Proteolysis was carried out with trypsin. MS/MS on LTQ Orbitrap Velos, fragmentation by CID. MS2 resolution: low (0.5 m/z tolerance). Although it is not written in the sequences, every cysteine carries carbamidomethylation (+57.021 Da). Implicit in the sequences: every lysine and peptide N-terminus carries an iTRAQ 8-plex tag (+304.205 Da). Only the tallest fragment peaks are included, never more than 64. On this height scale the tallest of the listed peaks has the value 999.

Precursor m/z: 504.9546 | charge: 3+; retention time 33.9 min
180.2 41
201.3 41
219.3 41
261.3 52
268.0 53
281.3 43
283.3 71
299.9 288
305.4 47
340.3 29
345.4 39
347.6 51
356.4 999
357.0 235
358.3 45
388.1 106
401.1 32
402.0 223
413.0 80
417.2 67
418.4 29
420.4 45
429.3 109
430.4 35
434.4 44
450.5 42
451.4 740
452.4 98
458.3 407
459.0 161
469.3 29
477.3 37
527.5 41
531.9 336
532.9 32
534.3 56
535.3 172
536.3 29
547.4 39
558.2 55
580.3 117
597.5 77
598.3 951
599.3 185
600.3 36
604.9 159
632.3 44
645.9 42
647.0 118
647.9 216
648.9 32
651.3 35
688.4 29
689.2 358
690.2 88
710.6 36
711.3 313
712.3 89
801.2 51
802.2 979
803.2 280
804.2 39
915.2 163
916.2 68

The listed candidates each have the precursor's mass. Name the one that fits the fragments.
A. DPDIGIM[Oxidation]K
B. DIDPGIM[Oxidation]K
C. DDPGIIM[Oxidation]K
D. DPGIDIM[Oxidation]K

C, i.e. DDPGIIM[Oxidation]K. Matched b and y ions stand at 10 for A, 11 for B, 13 for C and 9 for D.

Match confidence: 0.99
Fragment matches: 356.4 y_3^2; 402.0 b_5^2; 413.0 y_4^2; 451.4 y_1; 452.4 y_1 13C; 458.3 b_6^2; 531.9 b_7^2; 535.3 b_2; 536.3 b_2 13C; 547.4 y_7^2; 580.3 y_2-18; 598.3 y_2; 599.3 y_2 13C; 632.3 b_3; 689.2 b_4; 690.2 b_4 13C; 711.3 y_3; 712.3 y_3 13C; 802.2 b_5; 803.2 b_5 13C; 915.2 b_6; 916.2 b_6 13C